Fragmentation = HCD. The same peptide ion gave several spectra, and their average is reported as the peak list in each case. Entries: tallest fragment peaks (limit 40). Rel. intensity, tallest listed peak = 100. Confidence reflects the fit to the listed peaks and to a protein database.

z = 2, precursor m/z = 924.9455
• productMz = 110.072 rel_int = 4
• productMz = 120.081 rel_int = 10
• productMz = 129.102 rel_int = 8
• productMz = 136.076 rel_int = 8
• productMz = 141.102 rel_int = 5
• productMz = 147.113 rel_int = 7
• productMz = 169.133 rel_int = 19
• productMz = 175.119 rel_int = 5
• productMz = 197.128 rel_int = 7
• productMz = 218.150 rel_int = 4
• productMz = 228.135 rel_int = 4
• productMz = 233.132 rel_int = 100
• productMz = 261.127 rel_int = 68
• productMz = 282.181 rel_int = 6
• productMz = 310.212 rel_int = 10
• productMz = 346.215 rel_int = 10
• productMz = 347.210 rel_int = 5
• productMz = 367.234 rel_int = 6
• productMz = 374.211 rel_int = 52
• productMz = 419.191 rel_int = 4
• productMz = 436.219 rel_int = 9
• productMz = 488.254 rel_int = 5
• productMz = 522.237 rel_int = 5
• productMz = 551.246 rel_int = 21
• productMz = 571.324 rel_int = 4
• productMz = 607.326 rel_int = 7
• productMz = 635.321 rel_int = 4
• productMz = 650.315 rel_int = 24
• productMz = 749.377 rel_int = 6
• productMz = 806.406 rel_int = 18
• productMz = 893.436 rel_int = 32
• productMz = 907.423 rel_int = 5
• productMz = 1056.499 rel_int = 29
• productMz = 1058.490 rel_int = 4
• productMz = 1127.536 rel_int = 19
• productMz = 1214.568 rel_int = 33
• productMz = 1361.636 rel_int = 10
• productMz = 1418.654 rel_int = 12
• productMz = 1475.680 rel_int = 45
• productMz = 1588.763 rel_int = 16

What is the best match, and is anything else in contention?
M(ox)IIGGFSAYSGVVDW(diox)AK (prob. 0.99)

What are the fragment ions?
120.08 (imm. F) | 129.10 (y1-H2O) | 136.08 (imm. Y) | 147.11 (y1) | 197.13 (b2-CH4SO) | 218.15 (y2) | 228.14 (int(IGG)) | 233.13 (a2) | 261.13 (b2) | 310.21 (b3-CH4SO) | 346.22 (a3) | 367.23 (b4-CH4SO) | 374.21 (b3) | 419.19 (y3-NH3) | 436.22 (y3) | 488.25 (b5) | 551.25 (y4) | 571.32 (b6-CH4SO) | 607.33 (a6) | 635.32 (b6) | 650.32 (y5) | 749.38 (y6) | 806.41 (y7) | 893.44 (y8) | 1056.50 (y9) | 1127.54 (y10) | 1214.57 (y11) | 1361.64 (y12) | 1418.65 (y13) | 1475.68 (y14) | 1588.76 (y15)

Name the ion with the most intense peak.
What appears at m/z 233.132 is a2, namely the first 2 residues (MI), charge 1+, minus CO.